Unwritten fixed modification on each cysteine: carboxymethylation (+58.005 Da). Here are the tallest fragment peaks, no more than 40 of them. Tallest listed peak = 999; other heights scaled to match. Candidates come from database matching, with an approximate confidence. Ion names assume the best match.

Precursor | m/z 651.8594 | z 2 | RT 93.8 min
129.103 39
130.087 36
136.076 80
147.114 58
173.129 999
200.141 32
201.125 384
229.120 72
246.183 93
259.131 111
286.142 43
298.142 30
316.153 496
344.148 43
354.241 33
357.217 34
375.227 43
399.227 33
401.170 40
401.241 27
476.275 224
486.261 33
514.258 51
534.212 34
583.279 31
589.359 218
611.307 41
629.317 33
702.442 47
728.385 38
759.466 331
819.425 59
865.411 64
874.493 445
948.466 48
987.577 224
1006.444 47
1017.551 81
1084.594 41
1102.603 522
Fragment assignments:
147.114 y1
246.183 y2
375.227 y3
476.275 y4
589.359 y5
702.442 y6
759.466 y7
874.493 y8
987.577 y9
1102.603 y10
201.125 b2
316.153 b3
129.103 y1-18
130.087 y1-17
357.217 y3-18
1084.594 y10-18
298.142 b3-18
583.279 b6-18
173.129 a2
229.120 internal LD
286.142 internal LDG
344.148 internal DLD
399.227 internal LDGI
401.170 internal DLDG
Sequence: SLDLDGIITEVK
Conf.: near certain
Molecular formula: C57H99N13O21
Matched intensity: 85%
Bond coverage: 10 of 11
Order not fixed by the main ion series: S1-L2

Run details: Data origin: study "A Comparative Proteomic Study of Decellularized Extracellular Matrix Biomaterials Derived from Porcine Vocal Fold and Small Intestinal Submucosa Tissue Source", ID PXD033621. In terms of species, the sample is from Sus scrofa. Experimental condition: material: vocal fold; treatment: decellularized. The protease here was trypsin. Instrument = Orbitrap Fusion.